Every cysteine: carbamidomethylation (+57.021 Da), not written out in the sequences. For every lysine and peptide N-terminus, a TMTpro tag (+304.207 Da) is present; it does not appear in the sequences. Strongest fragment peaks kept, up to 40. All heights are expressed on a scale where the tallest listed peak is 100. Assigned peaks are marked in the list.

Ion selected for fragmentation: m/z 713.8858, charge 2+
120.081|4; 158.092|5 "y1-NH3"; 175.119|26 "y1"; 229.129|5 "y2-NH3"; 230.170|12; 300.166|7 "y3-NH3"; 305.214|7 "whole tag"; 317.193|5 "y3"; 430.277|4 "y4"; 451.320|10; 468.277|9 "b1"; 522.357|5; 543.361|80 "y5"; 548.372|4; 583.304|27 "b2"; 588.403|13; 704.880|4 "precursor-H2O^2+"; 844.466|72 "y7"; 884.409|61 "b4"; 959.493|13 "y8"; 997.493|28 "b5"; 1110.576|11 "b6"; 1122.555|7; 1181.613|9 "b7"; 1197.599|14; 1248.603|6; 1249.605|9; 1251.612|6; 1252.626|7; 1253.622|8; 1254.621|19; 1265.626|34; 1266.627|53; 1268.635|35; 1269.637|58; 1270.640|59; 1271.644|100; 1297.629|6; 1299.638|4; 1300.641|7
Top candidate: YDWDLLAAR [confident]
Modifications: only the fixed ones | Elemental formula: C60[13C]7H100N14[15N]2O18 | Calculated monoisotopic mass: 1425.7577 Da | Mass error: -0.5 ppm | Matched intensity: 44% | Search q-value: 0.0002 | Order not fixed by the main ion series: W3-D4

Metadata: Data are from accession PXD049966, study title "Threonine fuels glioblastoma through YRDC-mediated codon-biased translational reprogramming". The sample is from Homo sapiens. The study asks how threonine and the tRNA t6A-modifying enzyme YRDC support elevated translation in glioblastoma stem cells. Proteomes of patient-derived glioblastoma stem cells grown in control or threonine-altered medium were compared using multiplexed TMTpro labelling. Experimental condition: strain: GSC456; material: glioblastoma stem cells; health: glioblastoma; fraction: 04. Cleaved with trypsin. For these measurements the instrument was Orbitrap Fusion Lumos and fragmentation was done by HCD.